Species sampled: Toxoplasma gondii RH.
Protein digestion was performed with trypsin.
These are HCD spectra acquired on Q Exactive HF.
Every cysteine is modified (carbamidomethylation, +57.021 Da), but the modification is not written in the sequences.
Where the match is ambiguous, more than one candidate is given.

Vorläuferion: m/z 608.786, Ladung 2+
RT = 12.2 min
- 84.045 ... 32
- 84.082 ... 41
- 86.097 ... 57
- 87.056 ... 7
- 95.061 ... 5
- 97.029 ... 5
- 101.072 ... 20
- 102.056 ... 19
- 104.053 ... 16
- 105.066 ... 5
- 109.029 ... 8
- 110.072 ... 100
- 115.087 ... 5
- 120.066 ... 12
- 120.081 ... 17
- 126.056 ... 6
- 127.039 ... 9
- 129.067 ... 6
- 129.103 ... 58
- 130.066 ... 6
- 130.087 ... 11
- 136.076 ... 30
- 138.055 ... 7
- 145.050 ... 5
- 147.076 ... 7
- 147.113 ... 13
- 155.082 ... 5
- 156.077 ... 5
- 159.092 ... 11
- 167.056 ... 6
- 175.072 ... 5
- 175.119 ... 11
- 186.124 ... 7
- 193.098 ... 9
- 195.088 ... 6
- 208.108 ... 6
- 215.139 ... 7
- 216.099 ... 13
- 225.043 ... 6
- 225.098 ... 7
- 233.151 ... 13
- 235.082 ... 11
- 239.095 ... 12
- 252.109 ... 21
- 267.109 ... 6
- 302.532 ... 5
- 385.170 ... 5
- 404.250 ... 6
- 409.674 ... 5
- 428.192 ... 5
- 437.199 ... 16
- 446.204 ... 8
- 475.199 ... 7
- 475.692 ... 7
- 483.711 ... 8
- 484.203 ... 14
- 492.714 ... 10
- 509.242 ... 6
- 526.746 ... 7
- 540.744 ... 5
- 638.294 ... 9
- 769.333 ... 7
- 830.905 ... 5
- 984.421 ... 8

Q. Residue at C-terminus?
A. Threonine, symbol T.

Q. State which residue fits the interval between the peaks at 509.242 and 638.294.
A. Observed difference: 129.052. Matching residue: glutamate (E). Residue mass: 129.043.

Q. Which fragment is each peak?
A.
120.07  y(1) +T
233.15  y(2) +L
252.11  b(2) +NH
509.24  b(4) +KE
638.29  b(5) +E
769.33  b(6) +M
385.17  b(6)(2+)
984.42  b(8) +SQ
492.71  b(8)(2+)
102.06  y(1)-H2O
215.14  y(2)-H2O
235.08  b(2)-NH3
483.71  b(8)-H2O(2+)
484.20  b(8)-NH3(2+)
540.74  b(9)-NH3(2+)
87.06  a(1)
216.10  SQ internal
84.05  E-H2O immonium
84.08  K-NH3 immonium
86.10  L/I immonium
101.07  Q immonium
104.05  M immonium
110.07  H immonium

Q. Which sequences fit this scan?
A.
* NHKEEMSQLT [very strong]